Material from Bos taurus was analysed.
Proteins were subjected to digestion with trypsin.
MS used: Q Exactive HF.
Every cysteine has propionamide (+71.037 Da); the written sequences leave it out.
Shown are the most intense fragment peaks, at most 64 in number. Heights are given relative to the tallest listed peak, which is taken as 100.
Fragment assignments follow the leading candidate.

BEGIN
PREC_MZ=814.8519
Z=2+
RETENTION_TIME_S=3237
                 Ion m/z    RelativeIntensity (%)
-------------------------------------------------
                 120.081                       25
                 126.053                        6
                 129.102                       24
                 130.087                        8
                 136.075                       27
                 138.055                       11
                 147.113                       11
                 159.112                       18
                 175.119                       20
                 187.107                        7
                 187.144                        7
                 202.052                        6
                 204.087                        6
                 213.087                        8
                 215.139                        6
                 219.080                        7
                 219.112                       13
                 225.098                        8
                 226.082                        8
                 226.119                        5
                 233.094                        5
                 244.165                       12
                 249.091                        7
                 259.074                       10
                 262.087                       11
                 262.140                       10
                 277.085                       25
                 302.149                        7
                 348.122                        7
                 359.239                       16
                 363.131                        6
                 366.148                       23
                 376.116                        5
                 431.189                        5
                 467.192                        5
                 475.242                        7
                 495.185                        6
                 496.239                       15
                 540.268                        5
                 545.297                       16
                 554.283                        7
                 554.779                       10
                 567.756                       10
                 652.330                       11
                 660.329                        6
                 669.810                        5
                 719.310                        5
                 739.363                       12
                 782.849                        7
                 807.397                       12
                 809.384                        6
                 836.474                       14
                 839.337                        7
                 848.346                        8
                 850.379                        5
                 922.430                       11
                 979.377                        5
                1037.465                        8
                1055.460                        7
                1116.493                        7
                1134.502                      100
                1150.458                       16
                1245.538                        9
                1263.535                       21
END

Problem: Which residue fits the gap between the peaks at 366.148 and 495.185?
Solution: The observed gap, 129.037, agrees with the residue mass of glutamate (E), 129.043.

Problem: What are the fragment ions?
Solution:
m/z 120.081: immonium F
m/z 175.119: y(1)
m/z 213.087: internal PD
m/z 219.080: internal AM[Oxidation]
m/z 219.112: b(2)
m/z 249.091: internal M[Oxidation]E-CO
m/z 259.074: internal M[Oxidation]E-H2O
m/z 277.085: internal M[Oxidation]E
m/z 302.149: b(3)-CH4SO
m/z 348.122: internal AM[Oxidation]E
m/z 359.239: y(3)
m/z 366.148: b(3)
m/z 431.189: b(4)-CH4SO
m/z 467.192: a(4)
m/z 495.185: b(4)
m/z 545.297: y(5)
m/z 567.756: y(10)(2+)
m/z 660.329: y(6)
m/z 782.849: prec-CH4SO(2+)
m/z 807.397: y(7)
m/z 922.430: y(8)
m/z 1116.493: y(10)-H2O
m/z 1134.502: y(10)
m/z 1245.538: y(11)-H2O
m/z 1263.535: y(11)

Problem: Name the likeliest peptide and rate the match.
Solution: FAM[Oxidation]EPDDFDADALR
Estimated confidence: 99%

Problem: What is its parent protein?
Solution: Protein disulfide-isomerase A4 (PDIA4, Q29RV1), residues 484 to 497.